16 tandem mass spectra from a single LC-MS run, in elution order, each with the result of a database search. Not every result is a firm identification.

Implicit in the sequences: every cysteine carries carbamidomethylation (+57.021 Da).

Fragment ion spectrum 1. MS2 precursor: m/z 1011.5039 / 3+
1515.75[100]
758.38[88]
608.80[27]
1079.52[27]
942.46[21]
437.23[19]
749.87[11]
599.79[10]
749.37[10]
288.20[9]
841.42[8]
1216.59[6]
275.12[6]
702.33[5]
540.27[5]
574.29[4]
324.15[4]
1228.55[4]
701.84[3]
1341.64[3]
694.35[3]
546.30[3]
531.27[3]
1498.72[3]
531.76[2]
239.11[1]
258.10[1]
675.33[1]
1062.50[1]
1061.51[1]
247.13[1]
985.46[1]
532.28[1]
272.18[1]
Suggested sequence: not identified

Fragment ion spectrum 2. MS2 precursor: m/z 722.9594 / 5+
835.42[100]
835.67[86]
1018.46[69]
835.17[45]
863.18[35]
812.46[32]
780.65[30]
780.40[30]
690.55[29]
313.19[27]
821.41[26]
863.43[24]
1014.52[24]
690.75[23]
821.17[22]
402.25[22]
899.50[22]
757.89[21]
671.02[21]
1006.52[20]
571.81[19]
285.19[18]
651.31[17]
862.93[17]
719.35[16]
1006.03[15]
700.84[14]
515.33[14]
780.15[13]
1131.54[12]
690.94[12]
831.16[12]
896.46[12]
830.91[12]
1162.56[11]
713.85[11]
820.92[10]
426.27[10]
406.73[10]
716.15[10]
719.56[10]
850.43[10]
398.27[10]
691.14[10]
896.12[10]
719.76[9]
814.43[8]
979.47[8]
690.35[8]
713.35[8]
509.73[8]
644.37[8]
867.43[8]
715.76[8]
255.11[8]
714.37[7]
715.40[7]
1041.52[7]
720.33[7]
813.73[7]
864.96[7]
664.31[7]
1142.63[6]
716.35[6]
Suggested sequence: GSQGYGFNLHGDKTHPGQTISAVDKDSPAEIGGLR selected as M+1, probability 0.80 / GSQGYGFN[Deamidated]LHGDKTHPGQTISAVDKDSPAEIGGLR, probability 0.05
Assigned peaks, assuming the first: 812.46 = y(8)+, 1014.52 = y(10)+, 402.25 = y(4)+, 899.50 = y(9)+, 757.89 = y(15)++, 671.02 = y(20)+++, 571.81 = y(11)++, 719.35 = parent-NH3^5, 1006.03 = y(20)++, 515.33 = y(5)+, 406.73 = y(8)++, 719.56 = parent-NH3^5 M+1, 850.43 = y(25)+++, 896.12 = y(26)+++, 719.76 = parent-NH3^5 M+2, 814.43 = y(16)++, 644.37 = y(6)+, 255.11 = b(3)-H2O+, 714.37 = y(14)++, 715.40 = y(7)+, 864.96 = y(17)++, 1142.63 = y(11)+

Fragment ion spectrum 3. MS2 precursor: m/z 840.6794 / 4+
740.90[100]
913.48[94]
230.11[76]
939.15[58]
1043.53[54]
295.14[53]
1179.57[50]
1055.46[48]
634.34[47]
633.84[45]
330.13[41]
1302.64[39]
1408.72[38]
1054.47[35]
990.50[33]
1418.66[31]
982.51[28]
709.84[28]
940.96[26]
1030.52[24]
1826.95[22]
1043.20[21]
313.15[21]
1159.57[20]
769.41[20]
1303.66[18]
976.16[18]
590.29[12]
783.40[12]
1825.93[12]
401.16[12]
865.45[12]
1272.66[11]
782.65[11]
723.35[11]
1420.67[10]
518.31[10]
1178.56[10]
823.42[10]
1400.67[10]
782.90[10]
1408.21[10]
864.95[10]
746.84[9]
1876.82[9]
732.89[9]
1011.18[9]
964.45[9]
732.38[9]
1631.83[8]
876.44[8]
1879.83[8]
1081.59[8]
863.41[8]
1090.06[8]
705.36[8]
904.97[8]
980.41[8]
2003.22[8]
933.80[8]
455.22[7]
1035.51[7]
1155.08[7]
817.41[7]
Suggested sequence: TQPSQPAVLQTHQDPPPYVIENEQENLRK selected as M+3, probability 0.80 / TQPSQPAVLQTHQ[Deamidated]DPPPYVIENEQENLRK selected as M+2, probability 0.05
Assigned peaks, assuming the first: 913.48 = y(15)++, 230.11 = b(2)+, 939.15 = y(24)+++, 1043.53 = y(27)+++ M+1, 295.14 = internal-QPS-H2O, 1408.72 = y(24)++ M+1, 1030.52 = y(8)+, 1043.20 = y(27)+++, 313.15 = internal-QPS, 1159.57 = y(9)+, 1825.93 = y(15)+, 865.45 = y(14)++ M+1, 1272.66 = y(10)+, 782.65 = y(27)++++, 782.90 = y(27)++++ M+1, 1408.21 = y(24)++, 864.95 = y(14)++, 1631.83 = y(13)+, 1155.08 = b(21)-H2O++

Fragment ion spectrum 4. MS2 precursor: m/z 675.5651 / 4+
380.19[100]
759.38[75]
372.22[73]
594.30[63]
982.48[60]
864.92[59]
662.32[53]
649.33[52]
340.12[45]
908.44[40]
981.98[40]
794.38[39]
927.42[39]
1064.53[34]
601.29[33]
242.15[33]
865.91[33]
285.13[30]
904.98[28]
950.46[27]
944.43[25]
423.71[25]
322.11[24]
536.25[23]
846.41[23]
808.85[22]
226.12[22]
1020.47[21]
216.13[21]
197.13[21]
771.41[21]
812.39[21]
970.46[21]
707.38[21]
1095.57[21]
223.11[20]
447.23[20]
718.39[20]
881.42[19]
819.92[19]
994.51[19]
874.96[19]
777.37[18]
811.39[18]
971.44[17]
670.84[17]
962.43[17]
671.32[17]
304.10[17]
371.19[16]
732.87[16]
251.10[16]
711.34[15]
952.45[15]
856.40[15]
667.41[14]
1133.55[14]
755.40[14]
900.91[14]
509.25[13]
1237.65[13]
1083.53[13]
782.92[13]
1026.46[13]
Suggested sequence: YSQDGSVFSPYQHN[Ammonia-loss]GKDVIFTGNR, probability 0.35
Assigned peaks: 594.30 = y(5)+, 982.48 = y(17)++ M+1, 864.92 = y(15)++, 662.32 = y(12)-NH3++, 908.44 = y(16)++, 981.98 = y(17)++, 707.38 = y(6)+, 223.11 = a(2)+, 447.23 = y(4)+, 670.84 = y(12)++, 251.10 = b(2)+

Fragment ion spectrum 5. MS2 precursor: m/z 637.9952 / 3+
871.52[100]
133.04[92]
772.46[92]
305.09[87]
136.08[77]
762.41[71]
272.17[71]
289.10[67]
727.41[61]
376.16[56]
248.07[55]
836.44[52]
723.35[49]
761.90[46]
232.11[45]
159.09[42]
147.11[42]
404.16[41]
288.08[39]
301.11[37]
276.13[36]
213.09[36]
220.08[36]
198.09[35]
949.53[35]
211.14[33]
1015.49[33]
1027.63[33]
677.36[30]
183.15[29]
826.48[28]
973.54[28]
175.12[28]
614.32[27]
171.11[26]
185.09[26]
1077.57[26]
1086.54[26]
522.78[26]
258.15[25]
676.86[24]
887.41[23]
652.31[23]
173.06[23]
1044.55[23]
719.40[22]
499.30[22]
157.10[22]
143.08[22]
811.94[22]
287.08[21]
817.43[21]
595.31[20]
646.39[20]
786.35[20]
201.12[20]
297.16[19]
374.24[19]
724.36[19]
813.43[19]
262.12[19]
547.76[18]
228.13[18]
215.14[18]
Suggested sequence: GACVGIFQQIIANHEPR selected as M+2, probability 0.98
Assigned peaks: 133.04 = C(cam) immonium, 272.17 = y(2)+, 289.10 = b(3)+, 836.44 = y(7)+, 723.35 = y(6)+, 761.90 = y(13)++, 949.53 = y(8)+, 677.36 = y(11)++ M+1, 175.12 = y(1)+, 1077.57 = y(9)+, 676.86 = y(11)++, 652.31 = y(5)+

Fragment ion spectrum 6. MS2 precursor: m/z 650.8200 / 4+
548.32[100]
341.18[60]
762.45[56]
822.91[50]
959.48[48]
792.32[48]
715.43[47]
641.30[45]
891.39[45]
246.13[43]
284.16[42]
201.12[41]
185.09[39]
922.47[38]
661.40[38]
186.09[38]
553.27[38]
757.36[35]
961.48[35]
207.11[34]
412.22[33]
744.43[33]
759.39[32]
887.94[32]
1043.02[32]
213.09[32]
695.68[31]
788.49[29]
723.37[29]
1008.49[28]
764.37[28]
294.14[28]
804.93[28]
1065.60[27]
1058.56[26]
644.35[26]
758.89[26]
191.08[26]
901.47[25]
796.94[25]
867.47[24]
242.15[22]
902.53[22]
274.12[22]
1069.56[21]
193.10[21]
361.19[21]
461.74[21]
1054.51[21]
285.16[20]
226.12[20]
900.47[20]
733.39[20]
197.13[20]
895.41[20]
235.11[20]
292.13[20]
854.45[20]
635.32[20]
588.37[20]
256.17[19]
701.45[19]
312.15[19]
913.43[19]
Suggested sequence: ETVGQYFTDKDVFFCTLGSTRK selected as M+1, probability 0.90
Assigned peaks: 548.32 = y(5)+, 762.45 = y(7)+, 922.47 = y(8)+, 661.40 = y(6)+, 757.36 = y(19)+++, 961.48 = y(16)++, 744.43 = y(7)-H2O+, 887.94 = y(15)++, 1043.02 = y(17)++, 213.09 = b(2)-H2O+, 695.68 = y(17)+++, 1069.56 = y(9)+, 461.74 = y(8)++, 285.16 = internal-VGQ, 312.15 = b(3)-H2O+

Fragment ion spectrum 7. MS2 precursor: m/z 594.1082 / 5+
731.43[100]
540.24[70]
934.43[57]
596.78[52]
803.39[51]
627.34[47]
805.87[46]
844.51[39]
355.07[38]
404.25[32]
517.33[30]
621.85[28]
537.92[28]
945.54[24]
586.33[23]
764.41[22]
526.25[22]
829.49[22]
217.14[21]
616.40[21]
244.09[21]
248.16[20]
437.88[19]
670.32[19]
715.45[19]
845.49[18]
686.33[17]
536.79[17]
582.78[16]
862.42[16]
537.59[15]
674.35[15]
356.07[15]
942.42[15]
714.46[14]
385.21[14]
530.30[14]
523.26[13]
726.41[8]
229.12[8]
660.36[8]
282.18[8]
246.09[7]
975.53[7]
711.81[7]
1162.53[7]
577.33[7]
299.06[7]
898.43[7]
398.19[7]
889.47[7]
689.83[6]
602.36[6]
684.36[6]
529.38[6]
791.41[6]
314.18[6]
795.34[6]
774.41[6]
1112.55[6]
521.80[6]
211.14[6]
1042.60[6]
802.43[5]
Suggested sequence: RGDTNNHFHIFVGDLAENVDNALLRK selected as M+1, probability 0.99
Assigned peaks: 540.24 = b(9)++, 596.78 = b(10)++, 805.87 = b(14)++, 621.85 = y(11)++, 537.92 = b(14)+++ M+1, 586.33 = y(10)++, 764.41 = y(14)++, 829.49 = y(7)+, 670.32 = b(11)++, 862.42 = b(15)++, 537.59 = b(14)+++, 942.42 = b(8)+, 714.46 = y(6)+, 385.21 = internal-VGDL, 577.33 = y(10)-H2O++, 398.19 = b(10)+++, 529.38 = y(4)+, 795.34 = b(7)+, 521.80 = y(9)++, 1042.60 = y(9)+

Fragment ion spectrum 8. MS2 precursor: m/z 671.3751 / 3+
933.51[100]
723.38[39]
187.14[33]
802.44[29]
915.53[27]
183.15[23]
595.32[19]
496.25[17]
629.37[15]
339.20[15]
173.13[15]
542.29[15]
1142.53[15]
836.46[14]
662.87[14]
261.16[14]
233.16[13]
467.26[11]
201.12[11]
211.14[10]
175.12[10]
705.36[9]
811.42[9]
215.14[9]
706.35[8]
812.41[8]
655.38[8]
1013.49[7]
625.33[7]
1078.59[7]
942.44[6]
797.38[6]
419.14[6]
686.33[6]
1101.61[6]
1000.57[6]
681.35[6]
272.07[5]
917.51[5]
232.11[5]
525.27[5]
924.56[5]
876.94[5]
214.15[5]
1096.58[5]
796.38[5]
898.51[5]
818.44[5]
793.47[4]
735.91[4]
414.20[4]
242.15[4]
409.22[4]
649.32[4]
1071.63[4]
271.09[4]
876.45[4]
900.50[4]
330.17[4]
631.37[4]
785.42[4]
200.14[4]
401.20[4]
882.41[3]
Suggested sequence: FIIKDANIYPIQVSFSR selected as M+1, probability 0.99
Assigned peaks: 933.51 = y(8)+, 723.38 = y(6)+, 802.44 = b(7)+, 915.53 = b(8)+, 183.15 = internal-PI-CO, 595.32 = y(5)+, 496.25 = y(4)+, 339.20 = internal-PIQ, 836.46 = y(7)+, 261.16 = b(2)+, 233.16 = a(2)+, 467.26 = y(8)++, 211.14 = internal-PI, 175.12 = y(1)+, 705.36 = y(6)-H2O+, 706.35 = y(6)-NH3+, 1078.59 = b(9)+, 214.15 = internal-IQ-CO, 1096.58 = y(9)+, 898.51 = b(8)-NH3+, 818.44 = y(7)-H2O+, 414.20 = internal-DANI, 242.15 = internal-IQ, 409.22 = y(3)+, 785.42 = b(7)-NH3+

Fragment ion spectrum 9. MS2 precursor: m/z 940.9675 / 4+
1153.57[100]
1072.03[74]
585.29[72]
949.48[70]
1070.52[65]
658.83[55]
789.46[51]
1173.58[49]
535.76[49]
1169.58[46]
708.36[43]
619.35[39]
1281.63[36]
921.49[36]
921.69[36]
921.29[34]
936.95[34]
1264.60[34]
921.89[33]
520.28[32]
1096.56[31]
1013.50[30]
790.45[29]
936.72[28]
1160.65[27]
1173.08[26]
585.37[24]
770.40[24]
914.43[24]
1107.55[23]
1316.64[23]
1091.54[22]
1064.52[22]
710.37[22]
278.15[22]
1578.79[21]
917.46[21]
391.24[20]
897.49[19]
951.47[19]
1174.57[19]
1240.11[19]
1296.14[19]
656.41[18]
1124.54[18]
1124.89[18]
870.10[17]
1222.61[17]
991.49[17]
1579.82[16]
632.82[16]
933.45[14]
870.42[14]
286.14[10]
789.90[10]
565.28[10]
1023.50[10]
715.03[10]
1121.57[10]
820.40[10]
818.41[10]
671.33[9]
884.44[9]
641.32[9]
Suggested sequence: IENP[Oxidation]K[Formyl]TSQEVFVMAPHSKDPSIQGFCGIVEIMK, probability 0.30
Assigned peaks: 1153.57 = y(10)+, 1072.03 = y(19)++, 949.48 = y(8)+, 789.46 = y(7)+, 1173.58 = y(31)+++, 619.35 = y(5)+, 1281.63 = y(11)+, 1264.60 = y(11)-NH3+, 520.28 = y(4)+, 1096.56 = y(9)+, 936.72 = parent-NH3++++, 1173.08 = y(21)++, 1107.55 = y(20)++, 278.15 = y(2)+, 1578.79 = y(14)+, 391.24 = y(3)+, 1296.14 = y(23)++, 870.10 = b(23)+++, 1222.61 = y(22)++, 632.82 = y(11)-NH3++, 789.90 = y(14)++, 565.28 = internal-PHSKD, 1023.50 = y(18)++, 715.03 = y(19)+++, 641.32 = y(11)++

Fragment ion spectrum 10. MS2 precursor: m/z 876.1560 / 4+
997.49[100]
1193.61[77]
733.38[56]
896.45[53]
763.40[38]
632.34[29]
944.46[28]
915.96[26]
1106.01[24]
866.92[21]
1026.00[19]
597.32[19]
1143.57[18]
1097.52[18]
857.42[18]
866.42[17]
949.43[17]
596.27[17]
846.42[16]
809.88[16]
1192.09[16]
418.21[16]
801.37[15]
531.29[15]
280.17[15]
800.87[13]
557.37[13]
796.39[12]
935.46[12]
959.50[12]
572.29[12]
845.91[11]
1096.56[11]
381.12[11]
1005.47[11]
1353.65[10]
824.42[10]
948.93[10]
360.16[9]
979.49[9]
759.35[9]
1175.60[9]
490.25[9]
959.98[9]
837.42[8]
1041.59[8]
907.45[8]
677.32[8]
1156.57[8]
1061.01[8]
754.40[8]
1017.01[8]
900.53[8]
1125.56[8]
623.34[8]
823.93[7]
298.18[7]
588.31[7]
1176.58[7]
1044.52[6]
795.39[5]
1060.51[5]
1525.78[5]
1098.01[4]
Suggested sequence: not identified

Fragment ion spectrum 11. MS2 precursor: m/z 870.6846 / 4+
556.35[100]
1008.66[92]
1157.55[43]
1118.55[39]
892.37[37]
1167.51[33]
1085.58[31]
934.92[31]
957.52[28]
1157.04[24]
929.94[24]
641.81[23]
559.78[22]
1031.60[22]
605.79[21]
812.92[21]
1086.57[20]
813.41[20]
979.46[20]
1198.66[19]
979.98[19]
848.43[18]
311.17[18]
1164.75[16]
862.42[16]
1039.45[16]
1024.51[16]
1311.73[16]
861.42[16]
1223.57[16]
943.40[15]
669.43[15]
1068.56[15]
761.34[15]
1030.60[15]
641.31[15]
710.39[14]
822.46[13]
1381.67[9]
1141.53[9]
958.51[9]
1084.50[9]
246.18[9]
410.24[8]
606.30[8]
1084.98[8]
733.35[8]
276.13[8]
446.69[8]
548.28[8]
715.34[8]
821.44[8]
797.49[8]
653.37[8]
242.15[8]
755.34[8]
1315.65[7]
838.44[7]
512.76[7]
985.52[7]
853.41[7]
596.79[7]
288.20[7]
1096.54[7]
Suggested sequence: QTRPVAGQADADAMDEDGGPLALLQCQIPNVVK selected as M+2, probability 0.99
Assigned peaks: 556.35 = y(5)+, 1085.58 = y(9)+, 957.52 = y(8)+, 641.81 = b(13)++ M+1, 605.79 = b(12)++, 1198.66 = y(10)+, 311.17 = internal-PNV, 1039.45 = b(21)-H2O++, 1024.51 = b(10)+, 1311.73 = y(11)+, 943.40 = b(19)++, 669.43 = y(6)+, 1068.56 = y(9)-NH3+, 641.31 = b(13)++, 710.39 = b(7)+, 246.18 = y(2)+, 410.24 = internal-PNVV, 548.28 = b(11)++, 797.49 = y(7)+, 653.37 = b(6)+, 755.34 = b(15)-H2O++, 838.44 = b(8)+, 512.76 = b(10)++, 596.79 = b(12)-H2O++

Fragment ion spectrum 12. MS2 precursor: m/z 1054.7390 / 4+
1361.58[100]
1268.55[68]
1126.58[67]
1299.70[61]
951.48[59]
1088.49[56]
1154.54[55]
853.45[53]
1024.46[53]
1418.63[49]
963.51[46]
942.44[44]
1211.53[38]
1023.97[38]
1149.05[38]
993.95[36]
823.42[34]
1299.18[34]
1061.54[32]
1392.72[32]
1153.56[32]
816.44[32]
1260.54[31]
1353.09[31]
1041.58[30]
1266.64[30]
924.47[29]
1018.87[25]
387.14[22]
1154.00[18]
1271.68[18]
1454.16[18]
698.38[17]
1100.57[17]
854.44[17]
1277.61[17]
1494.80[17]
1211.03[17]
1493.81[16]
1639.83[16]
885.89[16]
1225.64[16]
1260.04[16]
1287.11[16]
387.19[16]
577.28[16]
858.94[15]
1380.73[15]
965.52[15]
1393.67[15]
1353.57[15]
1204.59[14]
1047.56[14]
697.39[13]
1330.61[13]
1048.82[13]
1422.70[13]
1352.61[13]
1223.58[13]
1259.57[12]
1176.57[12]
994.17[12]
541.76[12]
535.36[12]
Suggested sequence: VKPPLVTAEDQMALWDNMEYIDCFATDHAPHTIEEK selected as M+1, probability 0.80 / VKPPLVTAEDQ[Deamidated]MALWDNMEYIDCFATDHAPHTIEEK, probability 0.05
Assigned peaks, assuming the first: 1361.58 = y(22)++, 1268.55 = y(21)++, 1088.49 = y(18)++, 853.45 = y(7)+, 942.44 = y(16)++, 1211.53 = y(20)++ M+1, 1023.97 = y(17)++, 1061.54 = y(9)+, 1260.54 = y(21)-NH3++ M+1, 1353.09 = y(22)-NH3++, 924.47 = y(8)+, 1154.00 = y(19)++, 1277.61 = y(11)+, 1494.80 = b(14)+ M+1, 1211.03 = y(20)++, 1493.81 = b(14)+, 885.89 = y(15)++, 1260.04 = y(21)-NH3++, 387.19 = y(3)-H2O+, 1380.73 = b(13)+, 1176.57 = y(10)+, 535.36 = b(5)+

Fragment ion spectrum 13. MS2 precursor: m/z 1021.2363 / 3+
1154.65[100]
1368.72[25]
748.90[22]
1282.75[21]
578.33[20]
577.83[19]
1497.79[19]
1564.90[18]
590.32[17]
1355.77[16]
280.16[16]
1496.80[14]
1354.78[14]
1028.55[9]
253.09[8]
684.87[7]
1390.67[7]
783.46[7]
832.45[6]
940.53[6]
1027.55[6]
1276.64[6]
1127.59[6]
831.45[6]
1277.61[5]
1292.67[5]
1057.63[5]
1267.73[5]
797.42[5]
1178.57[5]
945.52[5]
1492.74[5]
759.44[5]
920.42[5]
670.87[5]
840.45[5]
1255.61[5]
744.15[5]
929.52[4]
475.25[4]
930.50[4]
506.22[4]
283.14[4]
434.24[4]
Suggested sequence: KVFTLDHVSPMLQPLSLPQGLTVAEALR selected as M+1, probability 0.90
Assigned peaks: 1154.65 = y(11)+, 1368.72 = b(12)+, 748.90 = b(13)++, 578.33 = y(11)++ M+1, 577.83 = y(11)++, 1497.79 = b(13)+ M+1, 1564.90 = y(15)+, 1355.77 = y(13)+ M+1, 280.16 = y(5)++, 1496.80 = b(13)+, 1354.78 = y(13)+, 1028.55 = b(9)+ M+1, 253.09 = internal-DH, 684.87 = b(12)++, 940.53 = b(8)+, 1027.55 = b(9)+, 1267.73 = y(12)+, 797.42 = b(14)++, 945.52 = b(17)-NH3++, 759.44 = y(7)+, 283.14 = internal-PQG

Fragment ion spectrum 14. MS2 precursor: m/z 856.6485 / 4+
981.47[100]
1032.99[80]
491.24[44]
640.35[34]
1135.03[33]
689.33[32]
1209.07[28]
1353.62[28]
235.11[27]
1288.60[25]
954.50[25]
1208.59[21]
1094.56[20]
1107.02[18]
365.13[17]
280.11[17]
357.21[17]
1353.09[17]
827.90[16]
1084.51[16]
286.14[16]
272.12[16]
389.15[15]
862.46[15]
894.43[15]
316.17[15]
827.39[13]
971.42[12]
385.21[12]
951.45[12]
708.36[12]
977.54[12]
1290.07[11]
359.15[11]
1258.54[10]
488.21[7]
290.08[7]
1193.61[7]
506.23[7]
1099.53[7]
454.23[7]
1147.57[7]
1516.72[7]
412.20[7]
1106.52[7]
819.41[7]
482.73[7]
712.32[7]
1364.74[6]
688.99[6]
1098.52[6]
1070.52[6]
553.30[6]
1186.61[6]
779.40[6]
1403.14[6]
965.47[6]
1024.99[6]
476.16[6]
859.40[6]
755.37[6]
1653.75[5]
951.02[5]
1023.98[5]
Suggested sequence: FSVGDIVECFGFPWQHYCVLPEDHQSLR selected as M+1, probability 0.99
Assigned peaks: 981.47 = y(8)+, 1032.99 = y(16)++, 491.24 = y(8)++, 640.35 = y(5)+, 1135.03 = y(18)++, 689.33 = y(16)+++ M+1, 235.11 = b(2)+, 1288.60 = y(20)++, 1208.59 = y(19)++, 1094.56 = y(9)+, 1107.02 = y(17)++ M+1, 365.13 = internal-CFG, 1353.09 = y(21)++, 827.90 = y(13)++ M+1, 286.14 = internal-GDI, 272.12 = internal-VGD, 389.15 = internal-VEC, 316.17 = b(3)-H2O+, 827.39 = y(13)++, 385.21 = internal-VGDI, 359.15 = internal-SVGD, 488.21 = b(5)-H2O+, 290.08 = internal-EC, 1193.61 = y(10)+, 506.23 = b(5)+, 1516.72 = y(12)+, 412.20 = internal-PWQ, 1106.52 = y(17)++, 482.73 = y(8)-NH3++, 712.32 = internal-PWQHY, 688.99 = y(16)+++, 859.40 = y(20)+++, 755.37 = y(6)+, 1023.98 = y(16)-H2O++

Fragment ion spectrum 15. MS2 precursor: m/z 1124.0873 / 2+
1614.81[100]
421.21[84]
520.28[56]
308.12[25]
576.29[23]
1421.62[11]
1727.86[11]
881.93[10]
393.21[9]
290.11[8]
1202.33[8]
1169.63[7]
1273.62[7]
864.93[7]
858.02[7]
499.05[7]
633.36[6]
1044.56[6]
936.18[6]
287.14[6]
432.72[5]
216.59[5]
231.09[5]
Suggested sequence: [Carbamyl]-TYLVIPELTQELEVWQSR, probability 0.40
Assigned peaks: 1614.81 = y(13)+, 421.21 = b(3)+, 520.28 = b(4)+, 308.12 = b(2)+, 576.29 = y(4)+, 393.21 = a(3)+, 290.11 = b(2)-H2O+, 633.36 = b(5)+

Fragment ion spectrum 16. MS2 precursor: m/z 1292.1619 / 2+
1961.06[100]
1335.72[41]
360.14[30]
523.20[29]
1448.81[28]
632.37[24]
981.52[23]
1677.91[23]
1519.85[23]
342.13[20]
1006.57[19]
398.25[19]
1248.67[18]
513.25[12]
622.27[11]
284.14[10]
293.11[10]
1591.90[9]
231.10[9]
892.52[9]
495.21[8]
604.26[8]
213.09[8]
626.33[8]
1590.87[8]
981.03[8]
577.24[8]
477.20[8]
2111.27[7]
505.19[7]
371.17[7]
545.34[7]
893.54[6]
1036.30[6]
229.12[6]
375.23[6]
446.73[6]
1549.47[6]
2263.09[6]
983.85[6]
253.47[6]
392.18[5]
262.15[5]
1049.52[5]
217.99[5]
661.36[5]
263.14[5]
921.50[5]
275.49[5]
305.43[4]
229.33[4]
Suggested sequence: ETEYVPWSAALSEINFISGLLSR selected as M+1, probability 0.99
Assigned peaks: 1961.06 = y(18)+, 1335.72 = y(12)+, 360.14 = b(3)+, 523.20 = b(4)+, 1448.81 = y(13)+, 632.37 = y(6)+, 981.52 = y(18)++ M+1, 1677.91 = y(16)+, 1519.85 = y(14)+, 342.13 = b(3)-H2O+, 1006.57 = y(9)+, 513.25 = internal-PWSAA, 622.27 = b(5)+, 284.14 = internal-PW, 293.11 = internal-EY, 231.10 = b(2)+, 892.52 = y(8)+, 495.21 = a(4)+, 604.26 = b(5)-H2O+, 213.09 = b(2)-H2O+, 626.33 = internal-PWSAAL, 1590.87 = y(15)+, 981.03 = y(18)++, 505.19 = b(4)-H2O+, 371.17 = internal-PWS, 545.34 = y(5)+, 375.23 = y(3)+, 392.18 = internal-EYV, 262.15 = y(2)+, 263.14 = internal-YV

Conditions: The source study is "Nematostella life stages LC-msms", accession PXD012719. Material from Nematostella vectensis was analysed. Cleavage enzyme: trypsin. Fragment spectra were generated by HCD and measured on Q Exactive.